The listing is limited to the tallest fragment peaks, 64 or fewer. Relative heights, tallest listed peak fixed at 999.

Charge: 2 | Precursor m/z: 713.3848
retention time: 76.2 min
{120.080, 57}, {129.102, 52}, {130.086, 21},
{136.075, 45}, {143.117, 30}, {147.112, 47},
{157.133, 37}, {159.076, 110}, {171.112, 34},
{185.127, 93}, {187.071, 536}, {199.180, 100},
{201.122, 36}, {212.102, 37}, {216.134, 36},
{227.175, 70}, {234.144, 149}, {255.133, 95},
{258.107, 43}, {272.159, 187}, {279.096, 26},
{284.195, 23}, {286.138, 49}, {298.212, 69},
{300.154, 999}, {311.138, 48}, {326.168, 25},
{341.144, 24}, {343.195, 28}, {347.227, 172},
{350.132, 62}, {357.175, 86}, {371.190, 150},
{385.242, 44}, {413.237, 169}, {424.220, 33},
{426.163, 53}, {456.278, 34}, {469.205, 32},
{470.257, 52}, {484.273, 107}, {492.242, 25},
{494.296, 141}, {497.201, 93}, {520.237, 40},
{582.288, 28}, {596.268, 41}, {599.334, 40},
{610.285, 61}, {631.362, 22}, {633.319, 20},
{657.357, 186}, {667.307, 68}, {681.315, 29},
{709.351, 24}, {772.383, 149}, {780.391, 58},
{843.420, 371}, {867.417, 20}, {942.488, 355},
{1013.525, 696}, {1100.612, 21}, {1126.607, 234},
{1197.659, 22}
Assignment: DALIAVADYFLSK
Reliability: firm
Lower-ranked matches: nothing close
Chemical formula: C67H104N14O20 | Theoretical neutral mass: 1424.7551 Da | Precursor error: -0.1 ppm | Explained intensity: 85% | Bonds covered: 11 of 12 | Order taken from the database: D1-A2
Peak identities:
{120.080, 57} Imm-F, {129.102, 52} y1-H2O, {130.086, 21} y1-NH3,
{136.075, 45} Imm-Y, {143.117, 30} internal AV-CO, {147.112, 47} y1,
{157.133, 37} internal AL-CO, {159.076, 110} a2, {171.112, 34} internal AV,
{185.127, 93} internal AL, {187.071, 536} b2, {199.180, 100} internal LI-CO,
{201.122, 36} internal LS, {212.102, 37} unknown, {216.134, 36} y2-H2O,
{227.175, 70} internal LI, {234.144, 149} y2, {255.133, 95} unknown,
{258.107, 43} unknown, {272.159, 187} a3, {279.096, 26} internal DY,
{284.195, 23} internal IAV, {286.138, 49} internal VAD, {298.212, 69} internal ALI,
{300.154, 999} b3, {311.138, 48} internal YF, {326.168, 25} unknown,
{341.144, 24} unknown, {343.195, 28} unknown, {347.227, 172} y3,
{350.132, 62} internal ADY, {357.175, 86} internal AVAD, {371.190, 150} unknown,
{385.242, 44} a4, {413.237, 169} b4, {424.220, 33} internal YFL,
{426.163, 53} internal DYF, {456.278, 34} a5, {469.205, 32} unknown,
{470.257, 52} unknown, {484.273, 107} b5, {492.242, 25} unknown,
{494.296, 141} y4, {497.201, 93} internal ADYF, {520.237, 40} unknown,
{582.288, 28} unknown, {596.268, 41} unknown, {599.334, 40} unknown,
{610.285, 61} unknown, {631.362, 22} unknown, {633.319, 20} unknown,
{657.357, 186} y5, {667.307, 68} unknown, {681.315, 29} unknown,
{709.351, 24} unknown, {772.383, 149} y6, {780.391, 58} unknown,
{843.420, 371} y7, {867.417, 20} unknown, {942.488, 355} y8,
{1013.525, 696} y9, {1100.612, 21} unknown, {1126.607, 234} y10,
{1197.659, 22} unknown

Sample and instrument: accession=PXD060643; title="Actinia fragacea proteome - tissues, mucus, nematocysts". The sample analysed here came from Actinia fragacea. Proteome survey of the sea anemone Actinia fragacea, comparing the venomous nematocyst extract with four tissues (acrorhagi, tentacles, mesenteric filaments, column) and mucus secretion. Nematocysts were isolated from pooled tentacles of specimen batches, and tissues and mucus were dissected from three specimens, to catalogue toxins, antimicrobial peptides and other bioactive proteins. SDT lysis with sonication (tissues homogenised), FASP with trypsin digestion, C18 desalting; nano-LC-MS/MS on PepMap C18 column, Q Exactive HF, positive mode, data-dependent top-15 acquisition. Sample conditions: extract: SDT buffer protein extract, trypsin digest. Proteins were digested with trypsin. The peptides were measured on Q Exactive HF.